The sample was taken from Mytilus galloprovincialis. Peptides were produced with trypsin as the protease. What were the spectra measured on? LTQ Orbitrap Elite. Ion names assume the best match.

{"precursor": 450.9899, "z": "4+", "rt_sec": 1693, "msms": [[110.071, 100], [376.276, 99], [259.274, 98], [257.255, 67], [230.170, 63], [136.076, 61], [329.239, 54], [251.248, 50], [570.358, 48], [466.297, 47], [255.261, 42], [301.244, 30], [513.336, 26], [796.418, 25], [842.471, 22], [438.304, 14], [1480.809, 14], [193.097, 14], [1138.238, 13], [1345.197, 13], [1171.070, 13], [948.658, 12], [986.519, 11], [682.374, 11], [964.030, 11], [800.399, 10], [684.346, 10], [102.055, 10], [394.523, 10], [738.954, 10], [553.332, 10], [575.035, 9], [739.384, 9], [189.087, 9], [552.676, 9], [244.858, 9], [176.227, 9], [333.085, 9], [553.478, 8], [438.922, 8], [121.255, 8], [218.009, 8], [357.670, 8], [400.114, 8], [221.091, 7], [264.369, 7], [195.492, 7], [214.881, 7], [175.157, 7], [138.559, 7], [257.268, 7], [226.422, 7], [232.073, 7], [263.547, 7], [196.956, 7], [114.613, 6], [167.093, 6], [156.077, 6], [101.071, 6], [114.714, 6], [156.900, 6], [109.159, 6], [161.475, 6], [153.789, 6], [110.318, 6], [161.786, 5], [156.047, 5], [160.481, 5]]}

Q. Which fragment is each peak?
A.
mz,ion
101.07,Q immonium
110.07,H immonium
136.08,Y immonium
193.10,int. GY-CO
221.09,int. GY
230.17,whole tag
301.24,a(1)+
329.24,b(1)+
376.28,y(1)+
438.30,a(2)+
466.30,b(2)+
513.34,y(2)+
553.33,b(3)+
570.36,y(3)+
682.37,b(4)+
796.42,b(6)+
842.47,y(6)+

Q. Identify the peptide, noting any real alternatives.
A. (tmt)-VHSQ(deam)GGYGSQGHK(tmt) - 0.98

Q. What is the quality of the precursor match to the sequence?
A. The theoretical m/z is 450.9903, which gives an error of -0.9 ppm.

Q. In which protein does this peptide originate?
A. phenylalanine--tRNA ligase (MGAL_10B027960, A0A8B6EBF2), residues 295 to 307.